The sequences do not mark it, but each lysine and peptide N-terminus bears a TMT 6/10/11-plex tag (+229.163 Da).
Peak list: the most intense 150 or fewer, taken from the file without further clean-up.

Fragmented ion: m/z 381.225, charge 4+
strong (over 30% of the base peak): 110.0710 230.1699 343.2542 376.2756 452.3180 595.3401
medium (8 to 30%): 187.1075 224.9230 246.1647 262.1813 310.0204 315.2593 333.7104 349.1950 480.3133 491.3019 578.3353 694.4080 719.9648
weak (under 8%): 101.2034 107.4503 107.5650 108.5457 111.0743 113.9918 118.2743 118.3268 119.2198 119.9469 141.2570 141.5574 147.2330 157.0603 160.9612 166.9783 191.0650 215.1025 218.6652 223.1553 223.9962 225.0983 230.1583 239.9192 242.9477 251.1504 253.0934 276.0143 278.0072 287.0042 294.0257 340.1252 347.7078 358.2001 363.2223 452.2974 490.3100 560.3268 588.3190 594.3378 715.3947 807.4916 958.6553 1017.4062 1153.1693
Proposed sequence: LHDVLHSDK, almost certain, 99%
Modifications: only the fixed ones
Monoisotopic mass: 1520.8717 Da
Share of listed intensity explained: 75%
Bond coverage: 8 of 8
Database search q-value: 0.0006
Species: Canis lupus
Neutral mass: 1520.871 Da
Marked peaks:
y1 376.2756
y2 491.3019
y3 578.3353
y4 715.3947
y4++ 358.2001
b1 343.2542
b2 480.3133
b3 595.3401
b4 694.4080
b4++ 347.7078
b5 807.4916
y3-H2O 560.3268
y4-H2O++ 349.1950
a1 315.2593
a2 452.3180
int(DV-CO) 187.1075
int(DV) 215.1025
int(LH-CO) 223.1553
int(HS) 225.0983
int(LH) 251.1504
int(HD) 253.0934
int(HSD) 340.1252
imm. H 110.0710
tag ion 230.1699
imm. H isotope 111.0743

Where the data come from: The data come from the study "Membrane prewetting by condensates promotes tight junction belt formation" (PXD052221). organism=Canis lupus familiaris. The sample was digested using trypsin. Spectra from Orbitrap Fusion Lumos.